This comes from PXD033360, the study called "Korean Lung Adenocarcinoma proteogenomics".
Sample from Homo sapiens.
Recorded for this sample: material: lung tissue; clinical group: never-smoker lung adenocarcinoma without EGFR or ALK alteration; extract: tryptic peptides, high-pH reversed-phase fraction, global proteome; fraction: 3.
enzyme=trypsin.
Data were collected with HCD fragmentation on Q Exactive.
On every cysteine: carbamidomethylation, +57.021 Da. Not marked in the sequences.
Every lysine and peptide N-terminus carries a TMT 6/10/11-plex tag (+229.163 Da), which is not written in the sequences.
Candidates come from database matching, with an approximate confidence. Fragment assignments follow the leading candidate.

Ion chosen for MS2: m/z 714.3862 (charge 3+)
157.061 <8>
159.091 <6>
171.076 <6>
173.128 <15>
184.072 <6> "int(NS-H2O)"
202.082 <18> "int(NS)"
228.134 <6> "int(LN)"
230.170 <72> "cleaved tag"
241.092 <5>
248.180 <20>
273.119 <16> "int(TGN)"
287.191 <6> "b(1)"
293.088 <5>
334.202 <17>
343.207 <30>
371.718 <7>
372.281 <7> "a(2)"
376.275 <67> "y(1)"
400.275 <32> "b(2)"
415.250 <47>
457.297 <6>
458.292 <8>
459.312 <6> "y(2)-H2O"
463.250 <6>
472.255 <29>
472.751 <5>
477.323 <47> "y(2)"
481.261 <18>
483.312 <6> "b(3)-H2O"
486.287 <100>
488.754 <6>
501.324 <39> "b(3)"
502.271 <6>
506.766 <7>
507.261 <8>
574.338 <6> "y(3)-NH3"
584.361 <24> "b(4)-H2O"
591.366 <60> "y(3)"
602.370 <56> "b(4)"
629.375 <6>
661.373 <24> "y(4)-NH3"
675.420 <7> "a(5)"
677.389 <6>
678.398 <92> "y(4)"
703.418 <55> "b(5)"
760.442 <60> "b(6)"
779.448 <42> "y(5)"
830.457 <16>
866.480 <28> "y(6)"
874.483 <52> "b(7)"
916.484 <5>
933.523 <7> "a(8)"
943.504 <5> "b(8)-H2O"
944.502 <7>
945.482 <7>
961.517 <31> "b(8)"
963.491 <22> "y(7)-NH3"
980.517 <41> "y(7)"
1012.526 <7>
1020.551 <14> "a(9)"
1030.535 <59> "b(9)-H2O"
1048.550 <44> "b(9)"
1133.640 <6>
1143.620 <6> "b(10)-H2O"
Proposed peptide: GLTTTGNSSLNSTSNTK
Confidence: almost certain, 99%
Molecular formula: C82[13C]8H155N23[15N]2O34; Theoretical neutral mass: 2140.1377 Da; Precursor error: -0.5 ppm; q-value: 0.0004; From protein: Zinc finger RNA-binding protein (ZFR, Q96KR1); Position in protein: 468-484; Protein's organism: Homo sapiens; Neutral mass: 2140.137 Da